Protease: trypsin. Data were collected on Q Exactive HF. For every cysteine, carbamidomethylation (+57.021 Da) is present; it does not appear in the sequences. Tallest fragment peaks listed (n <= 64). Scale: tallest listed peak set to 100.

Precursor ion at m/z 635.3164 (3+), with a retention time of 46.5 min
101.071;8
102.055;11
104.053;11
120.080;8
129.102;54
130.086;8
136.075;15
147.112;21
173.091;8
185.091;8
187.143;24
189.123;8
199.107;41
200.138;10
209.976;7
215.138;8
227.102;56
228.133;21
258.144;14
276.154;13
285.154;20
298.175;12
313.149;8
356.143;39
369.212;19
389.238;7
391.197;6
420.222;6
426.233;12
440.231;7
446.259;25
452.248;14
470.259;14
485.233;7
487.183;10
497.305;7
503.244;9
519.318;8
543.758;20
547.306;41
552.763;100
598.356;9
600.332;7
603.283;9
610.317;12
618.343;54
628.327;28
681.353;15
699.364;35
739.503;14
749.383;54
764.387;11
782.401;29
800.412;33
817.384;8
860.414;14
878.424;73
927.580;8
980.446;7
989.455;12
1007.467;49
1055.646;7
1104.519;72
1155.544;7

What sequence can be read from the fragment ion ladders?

The uncharged mass of the precursor at m/z 635.3164 (3+) is 1902.927 Da.

With water plus a proton (19.018) as the starting point, the y ladder from the C-terminus reads:
y1 147.112: +128.094 = K
y2 276.154: +129.042 = E
y3 389.238: +113.084 = L/I
y4 446.259: +57.021 = G
y5 547.306: +101.047 = T
y6 618.343: +71.037 = A
y7 749.383: +131.040 = M
y8 878.424: +129.041 = E
y9 1007.467: +129.043 = E
y10 1104.519: +97.052 = P
Step from the last y ion to MH+: 799.42 = an open gap

b series, read from the N-terminus, beginning at a proton (1.007):
b? 628.327: +627.320 = an open gap
b? 699.364: +71.037 = A
b? 800.412: +101.048 = T
b? 1155.544: +355.132 = an open gap

Putting the steps together: {627.320}ATPEEMATGLEK. This is not a full sequence. L stands for leucine or isoleucine, which have the same mass.

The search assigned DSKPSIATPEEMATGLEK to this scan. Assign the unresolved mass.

627.320 = DSKPSI (calculated 627.323)
Whole peptide: calculated 1902.924 Da, measured 1902.927.

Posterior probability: 99%
Fragment ions:
- Imm-E, 102.055
- Imm-M, 104.053
- y1-H2O, 129.102
- y1-NH3, 130.086
- y1, 147.112
- int(AT), 173.091
- int(PS), 185.091
- int(TP), 199.107
- int(PE), 227.102
- y2-H2O, 258.144
- y2, 276.154
- int(PSI), 298.175
- b3-H2O, 313.149
- int(PEE), 356.143
- int(PSIA), 369.212
- y3, 389.238
- b9-H2O++, 440.231
- y4, 446.259
- int(PSIAT), 470.259
- int(PEEM), 487.183
- y10-H2O++, 543.758
- y5, 547.306
- y10++, 552.763
- y6-H2O, 600.332
- y11++, 603.283
- b6-H2O, 610.317
- y6, 618.343
- b6, 628.327
- b7-H2O, 681.353
- b7, 699.364
- y7, 749.383
- b8-H2O, 782.401
- b8, 800.412
- y8-H2O, 860.414
- y8, 878.424
- y9-H2O, 989.455
- y9, 1007.467
- y10, 1104.519
- b11, 1155.544